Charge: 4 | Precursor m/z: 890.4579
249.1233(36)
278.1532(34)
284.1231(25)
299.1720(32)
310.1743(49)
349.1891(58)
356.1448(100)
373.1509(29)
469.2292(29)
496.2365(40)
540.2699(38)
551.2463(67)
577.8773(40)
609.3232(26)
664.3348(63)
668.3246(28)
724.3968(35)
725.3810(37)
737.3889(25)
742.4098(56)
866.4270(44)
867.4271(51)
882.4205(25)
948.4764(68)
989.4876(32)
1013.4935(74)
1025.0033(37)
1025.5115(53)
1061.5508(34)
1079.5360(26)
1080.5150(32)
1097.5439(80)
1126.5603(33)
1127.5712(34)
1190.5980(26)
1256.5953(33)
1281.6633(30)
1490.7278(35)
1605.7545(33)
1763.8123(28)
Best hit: FTLRSHYDGIRSLAFHHSQSALLTASEDGTLK (60%)
Measured neutral mass: 3557.802 Da
Interpreted peaks:
| m/z | ion |
|---|---|
| 249.1233 | b2 |
| 724.3968 | b6-H2O |
| 725.3810 | b6-NH3 |
| 742.4098 | b6 |
| 1127.5712 | b19++ |
| 1190.5980 | b10 |

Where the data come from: Sample: Homo sapiens. Conditions of this sample: material: left anterior descending coronary artery, proximal segment. Digested with trypsin. MS instrument: Q Exactive HF | fragmentation: HCD.